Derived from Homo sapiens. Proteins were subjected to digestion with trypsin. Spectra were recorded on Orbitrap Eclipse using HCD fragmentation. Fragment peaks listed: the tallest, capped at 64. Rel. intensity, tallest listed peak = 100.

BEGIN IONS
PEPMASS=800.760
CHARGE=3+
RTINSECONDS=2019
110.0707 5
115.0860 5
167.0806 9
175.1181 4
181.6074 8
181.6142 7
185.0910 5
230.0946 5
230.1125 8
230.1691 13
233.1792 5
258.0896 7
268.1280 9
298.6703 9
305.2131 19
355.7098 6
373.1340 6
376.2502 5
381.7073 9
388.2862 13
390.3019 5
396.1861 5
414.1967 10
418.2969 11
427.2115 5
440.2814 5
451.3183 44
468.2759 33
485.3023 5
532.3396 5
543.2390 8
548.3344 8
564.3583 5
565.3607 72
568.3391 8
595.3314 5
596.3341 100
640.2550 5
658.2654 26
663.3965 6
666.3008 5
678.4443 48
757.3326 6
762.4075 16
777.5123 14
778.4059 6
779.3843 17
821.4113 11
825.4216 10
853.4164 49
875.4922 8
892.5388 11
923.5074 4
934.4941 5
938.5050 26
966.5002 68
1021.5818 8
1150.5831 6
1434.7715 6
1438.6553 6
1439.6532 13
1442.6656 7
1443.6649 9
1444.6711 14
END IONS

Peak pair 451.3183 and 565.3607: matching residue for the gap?
Taking the difference yields 114.0424, in agreement with asparagine (N), residue mass 114.0429.

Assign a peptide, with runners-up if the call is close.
{"(tmtpro)-YQPC(cam)LPSTQEDVINK(tmtpro)": "99%"}

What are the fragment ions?
167.0806 -> internal-PS-18 | 185.0910 -> internal-PS | 230.0946 -> internal-PC(cam)-28 | 230.1125 -> internal-TQ | 258.0896 -> internal-PC(cam) | 305.2131 -> cleaved tag | 373.1340 -> internal-QED | 414.1967 -> internal-PSTQ | 440.2814 -> a1 | 451.3183 -> y1 | 468.2759 -> b1 | 543.2390 -> internal-PSTQE | 548.3344 -> y2-17 | 565.3607 -> y2 | 568.3391 -> a2 | 596.3341 -> b2 | 658.2654 -> internal-PSTQED | 678.4443 -> y3 | 777.5123 -> y4 | 825.4216 -> a4 | 853.4164 -> b4 | 892.5388 -> y5 | 938.5050 -> a5 | 966.5002 -> b5 | 1021.5818 -> y6 | 1150.5831 -> b7 | 1434.7715 -> y10

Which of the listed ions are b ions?
b1, b2, b4, b5 and b7.

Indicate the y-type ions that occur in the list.
y1, y2, y3, y4, y5, y6 and y10.

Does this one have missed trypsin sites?
It has none.

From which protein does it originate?
Elongation factor G, mitochondrial (GFM1, Q96RP9), residues 720 to 734.